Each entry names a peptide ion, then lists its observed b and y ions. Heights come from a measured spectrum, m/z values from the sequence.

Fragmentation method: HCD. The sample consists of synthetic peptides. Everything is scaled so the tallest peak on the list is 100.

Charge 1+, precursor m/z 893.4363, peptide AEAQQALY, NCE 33
<peaks>
• '201.087' '100' b2
• '272.124' '62' b3
• '295.165' '17' y2
• '366.202' '2' y3
• '400.183' '59' b4
• '494.261' '9' y4
• '528.241' '47' b5
• '599.278' '64' b6
• '712.362' '10' b7
</peaks>

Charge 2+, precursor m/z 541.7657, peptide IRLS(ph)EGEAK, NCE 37
<peaks>
• '147.113' '87' y1
• '218.150' '100' y2
• '270.192' '15' b2
• '347.193' '1' y3
• '383.277' '6' b3
• '404.214' '13' y4
• '485.224' '1' y8(2+)
• '533.257' '6' y5
• '550.275' '2' b4
• '679.317' '3' b5
• '736.339' '8' b6
• '865.382' '21' b7
• '936.419' '6' b8
</peaks>

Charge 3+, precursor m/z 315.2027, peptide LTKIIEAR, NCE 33
<peaks>
• '175.119' '43' y1
• '215.139' '5' b2
• '246.156' '66' y2
• '343.234' '13' b3
• '365.235' '3' y6(2+)
• '375.199' '28' y3
• '456.318' '5' b4
• '488.283' '58' y4
• '601.367' '100' y5
• '729.462' '1' y6
</peaks>

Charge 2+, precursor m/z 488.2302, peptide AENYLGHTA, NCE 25
<peaks>
• '191.103' '4' y2
• '201.087' '90' b2
• '315.130' '37' b3
• '328.162' '10' y3
• '331.169' '3' y6(2+)
• '385.183' '63' y4
• '388.190' '15' y7(2+)
• '393.182' '1' b7(2+)
• '443.706' '4' b8(2+)
• '452.712' '6' y8(2+)
• '478.193' '17' b4
• '498.267' '64' y5
• '591.277' '6' b5
• '661.330' '37' y6
• '775.373' '100' y7
• '785.358' '2' b7
• '886.405' '3' b8
• '904.416' '4' y8
</peaks>

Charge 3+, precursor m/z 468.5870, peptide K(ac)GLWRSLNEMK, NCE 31
<peaks>
• '147.113' '24' y1
• '171.113' '2' b3(2+)
• '228.134' '17' b2
• '278.153' '29' y2
• '341.218' '12' b3
• '342.203' '4' b5(2+)
• '385.719' '3' b6(2+)
• '407.196' '2' y3
• '439.232' '6' y7(2+)
• '442.261' '2' b7(2+)
• '499.283' '16' b8(2+)
• '521.239' '5' y4
• '532.271' '20' y8(2+)
• '563.804' '7' b9(2+)
• '588.813' '26' y9(2+)
• '617.324' '100' y10(2+)
• '683.399' '2' b5
• '721.355' '4' y6
• '770.431' '6' b6
• '883.515' '5' b7
• '997.558' '7' b8
• '1063.535' '2' y8
• '1126.600' '8' b9
</peaks>

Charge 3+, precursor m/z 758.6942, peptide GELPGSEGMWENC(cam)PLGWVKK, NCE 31
<peaks>
• '147.113' '14' y1
• '187.071' '63' b2
• '275.208' '18' y2
• '300.155' '15' b3
• '374.276' '12' y3
• '397.208' '2' b4
• '414.261' '8' y7(2+)
• '494.276' '4' y8(2+)
• '551.297' '3' y9(2+)
• '560.355' '5' y4
• '615.819' '2' y10(2+)
• '617.377' '20' y5
• '708.858' '6' y11(2+)
• '730.461' '4' y6
• '774.379' '2' y12(2+)
• '802.889' '6' y13(2+)
• '827.514' '42' y7
• '867.411' '3' y14(2+)
• '910.927' '7' y15(2+)
• '939.437' '22' y16(2+)
• '987.544' '11' y8
• '987.964' '100' y17(2+)
• '1044.506' '5' y18(2+)
• '1101.587' '14' y9
• '1230.630' '10' y10
• '1416.709' '11' y11
• '1547.750' '1' y12
• '1604.771' '5' y13
</peaks>

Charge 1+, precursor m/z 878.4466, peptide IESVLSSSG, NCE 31
<peaks>
• '163.071' '11' y2
• '243.134' '79' b2
• '250.103' '22' y3
• '330.166' '89' b3
• '337.135' '17' y4
• '429.234' '100' b4
• '450.219' '30' y5
• '542.318' '20' b5
• '549.288' '10' y6
• '629.350' '6' b6
</peaks>

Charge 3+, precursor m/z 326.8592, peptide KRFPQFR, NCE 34
<peaks>
• '175.119' '100' y1
• '265.166' '6' b4(2+)
• '274.153' '6' y4(2+)
• '285.203' '4' b2
• '322.187' '56' y2
• '425.738' '35' y6(2+)
• '450.246' '24' y3
• '529.325' '6' b4
• '547.299' '13' y4
• '694.367' '4' y5
</peaks>

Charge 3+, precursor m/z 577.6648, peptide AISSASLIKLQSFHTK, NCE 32
<peaks>
• '147.113' '11' y1
• '185.128' '21' b2
• '248.160' '10' y2
• '272.160' '4' b3
• '359.193' '2' b4
• '385.219' '6' y3
• '494.782' '6' y8(2+)
• '532.288' '2' y4
• '551.324' '6' y9(2+)
• '607.866' '4' y10(2+)
• '619.320' '9' y5
• '651.382' '17' y11(2+)
• '686.901' '12' y12(2+)
• '730.417' '16' y13(2+)
• '747.378' '9' y6
• '773.933' '100' y14(2+)
• '860.462' '19' y7
• '988.557' '24' y8
• '1101.641' '13' y9
• '1214.726' '5' y10
</peaks>